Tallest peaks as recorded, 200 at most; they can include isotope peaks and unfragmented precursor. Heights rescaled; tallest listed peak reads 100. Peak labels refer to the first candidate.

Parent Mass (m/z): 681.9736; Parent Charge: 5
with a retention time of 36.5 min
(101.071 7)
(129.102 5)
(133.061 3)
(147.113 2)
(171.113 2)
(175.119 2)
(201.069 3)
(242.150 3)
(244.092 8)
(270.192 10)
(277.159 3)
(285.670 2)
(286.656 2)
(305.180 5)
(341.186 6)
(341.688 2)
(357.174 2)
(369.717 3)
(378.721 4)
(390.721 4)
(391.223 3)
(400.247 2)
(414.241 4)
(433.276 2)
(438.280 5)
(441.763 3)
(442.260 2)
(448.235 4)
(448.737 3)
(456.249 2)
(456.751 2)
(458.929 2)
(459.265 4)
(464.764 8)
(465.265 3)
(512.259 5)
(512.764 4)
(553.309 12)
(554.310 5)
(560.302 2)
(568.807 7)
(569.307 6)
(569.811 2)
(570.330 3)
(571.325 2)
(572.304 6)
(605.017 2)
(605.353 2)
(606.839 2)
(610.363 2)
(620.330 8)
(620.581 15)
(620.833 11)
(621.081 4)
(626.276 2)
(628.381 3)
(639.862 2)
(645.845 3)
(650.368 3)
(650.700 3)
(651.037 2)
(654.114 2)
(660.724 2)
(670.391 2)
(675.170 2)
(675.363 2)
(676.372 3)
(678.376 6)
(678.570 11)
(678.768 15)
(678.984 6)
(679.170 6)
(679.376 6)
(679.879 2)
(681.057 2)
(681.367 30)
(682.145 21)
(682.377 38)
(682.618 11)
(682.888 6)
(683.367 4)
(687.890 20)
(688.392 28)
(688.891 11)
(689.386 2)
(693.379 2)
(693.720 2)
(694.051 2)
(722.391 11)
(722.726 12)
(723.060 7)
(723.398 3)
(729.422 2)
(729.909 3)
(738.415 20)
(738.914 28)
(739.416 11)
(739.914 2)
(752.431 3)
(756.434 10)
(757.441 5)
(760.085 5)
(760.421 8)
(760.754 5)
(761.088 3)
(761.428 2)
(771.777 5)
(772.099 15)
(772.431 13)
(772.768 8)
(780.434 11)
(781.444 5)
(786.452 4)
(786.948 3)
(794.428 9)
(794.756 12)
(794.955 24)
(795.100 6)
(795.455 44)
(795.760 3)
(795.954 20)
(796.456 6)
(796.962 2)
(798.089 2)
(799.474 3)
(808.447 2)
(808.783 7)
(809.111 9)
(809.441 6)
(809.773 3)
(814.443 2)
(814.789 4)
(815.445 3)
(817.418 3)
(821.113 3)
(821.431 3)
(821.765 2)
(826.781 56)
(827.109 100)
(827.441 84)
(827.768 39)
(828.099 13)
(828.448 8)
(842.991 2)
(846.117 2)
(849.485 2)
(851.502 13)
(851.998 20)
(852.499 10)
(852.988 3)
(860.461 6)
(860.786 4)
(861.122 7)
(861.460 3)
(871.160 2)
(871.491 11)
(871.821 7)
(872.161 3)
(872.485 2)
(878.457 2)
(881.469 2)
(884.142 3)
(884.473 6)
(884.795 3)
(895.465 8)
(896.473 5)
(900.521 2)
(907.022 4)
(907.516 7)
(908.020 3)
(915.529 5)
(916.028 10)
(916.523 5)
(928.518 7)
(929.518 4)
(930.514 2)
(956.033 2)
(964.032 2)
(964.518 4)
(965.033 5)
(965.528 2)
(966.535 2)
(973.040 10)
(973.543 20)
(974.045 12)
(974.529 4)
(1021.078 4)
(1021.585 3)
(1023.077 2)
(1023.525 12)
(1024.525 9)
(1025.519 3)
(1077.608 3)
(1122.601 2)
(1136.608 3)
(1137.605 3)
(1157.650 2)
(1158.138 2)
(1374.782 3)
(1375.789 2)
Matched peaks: 101.07 = immonium Q | 175.12 = y1 | 270.19 = b2 | 369.72 = b7-H2O²⁺ | 378.72 = b7²⁺ | 414.24 = b8²⁺ | 456.25 = b9-NH3²⁺ | 456.75 = b9-NH3²⁺ M+1 | 464.76 = b9²⁺ | 465.27 = b9²⁺ M+1 | 610.36 = b6-H2O | 628.38 = b6 | 650.37 = y17³⁺ | 650.70 = y17³⁺ M+1 | 651.04 = y17³⁺ M+2 | 678.38 = parent-H2O⁵⁺ | 678.57 = parent-NH3⁵⁺ | 678.77 = parent-NH3⁵⁺ M+1 | 693.38 = y18³⁺ | 722.39 = y19³⁺ | 722.73 = y19³⁺ M+1 | 723.06 = y19³⁺ M+2 | 723.40 = y19³⁺ M+3 | 738.42 = b7-H2O | 739.42 = b7-H2O M+1 | 756.43 = b7 | 757.44 = b7 M+1 | 760.09 = y20³⁺ | 760.42 = y20³⁺ M+1 | 760.75 = y20³⁺ M+2 | 761.09 = y20³⁺ M+3 | 794.43 = y21³⁺ | 794.76 = y21³⁺ M+1 | 826.78 = y22³⁺ | 827.11 = y22³⁺ M+1 | 827.44 = y22³⁺ M+2 | 827.77 = y22³⁺ M+3 | 849.49 = y15-NH3²⁺ | 860.46 = y23³⁺ | 884.14 = y24³⁺ | 884.47 = y24³⁺ M+1 | 900.52 = a9 | 928.52 = b9 | 929.52 = b9 M+1 | 930.51 = b9 M+2 | 966.54 = y17-NH3²⁺
Putative peptide: LRITGSQATPCISEFSLFRQPAGAVRPSIFR (90%)
Elemental formula: C152H245N45O42S
Error: +5.2 ppm
Intensity explained: 36%
Bond coverage: 11 of 30
Measured neutral mass: 3404.832 Da
Likely also present: RIPADQVDQLLTPIFDREAIKSAK (4+), giving 147.11 = y1 | 305.18 = y3 | 433.28 = y4 | 438.28 = b4 | 553.31 = b5 | 681.37 = b6 | 780.43 = b7 | 895.47 = b8 | 1023.53 = b9 | 1136.61 = b10 | 1374.78 = y12

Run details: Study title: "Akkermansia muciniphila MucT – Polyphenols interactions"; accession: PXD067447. The sample was sourced from Akkermansia muciniphila ATCC BAA-835. Experimental condition: strain: MucT (ATCC BAA-835); material: cells; medium: basal medium; treatment: vehicle control; time: 21 h. The digesting enzyme was trypsin. The peptide ions were fragmented by HCD; the mass spectrometer was Orbitrap Exploris 480.